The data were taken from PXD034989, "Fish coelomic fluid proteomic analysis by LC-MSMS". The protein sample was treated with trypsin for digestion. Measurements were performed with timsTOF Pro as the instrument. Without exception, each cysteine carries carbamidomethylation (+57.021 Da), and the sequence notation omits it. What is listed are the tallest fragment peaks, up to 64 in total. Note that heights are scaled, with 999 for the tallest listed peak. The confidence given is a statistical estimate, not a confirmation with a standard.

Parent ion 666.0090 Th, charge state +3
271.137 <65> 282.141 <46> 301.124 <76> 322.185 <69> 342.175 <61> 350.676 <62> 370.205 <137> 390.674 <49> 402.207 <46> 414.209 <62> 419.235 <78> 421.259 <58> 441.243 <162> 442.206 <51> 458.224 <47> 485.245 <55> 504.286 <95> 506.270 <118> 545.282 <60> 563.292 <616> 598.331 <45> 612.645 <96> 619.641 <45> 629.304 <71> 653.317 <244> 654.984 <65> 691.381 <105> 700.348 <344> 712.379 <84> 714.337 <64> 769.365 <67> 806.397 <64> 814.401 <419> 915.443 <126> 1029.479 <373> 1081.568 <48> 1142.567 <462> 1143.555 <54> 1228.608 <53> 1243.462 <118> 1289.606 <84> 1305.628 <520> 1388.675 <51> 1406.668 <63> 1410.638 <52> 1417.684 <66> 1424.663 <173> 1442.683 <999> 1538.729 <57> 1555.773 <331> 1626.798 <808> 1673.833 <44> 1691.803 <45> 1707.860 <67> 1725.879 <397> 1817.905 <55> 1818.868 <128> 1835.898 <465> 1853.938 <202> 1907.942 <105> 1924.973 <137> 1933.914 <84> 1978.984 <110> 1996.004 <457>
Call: AAQVALHYLNTNHGSPFR [firm]
Elemental formula: C89H134N28O25 | Theoretical neutral mass: 1995.0075 Da | Intensity explained: 80% | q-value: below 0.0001 | Neutral mass: 1995.005 Da
Assigned peaks:
mz,ion
322.185,y2
419.235,y3
506.270,y4
563.292,y5
700.348,y6
350.676,y6++
814.401,y7
915.443,y8
458.224,y8++
1029.479,y9
1142.567,y10
1305.628,y11
653.317,y11++
1442.683,y12
1555.773,y13
1626.798,y14
1725.879,y15
1853.938,y16
1924.973,y17
271.137,b3
370.205,b4
441.243,b5
691.381,b7
1081.568,b10
402.207,y3-NH3
545.282,y5-H2O
1424.663,y12-H2O
1538.729,y13-NH3
1707.860,y15-H2O
1835.898,y16-H2O
1907.942,y17-NH3
1996.004,precursor
414.209,LHY internal
485.245,ALHY internal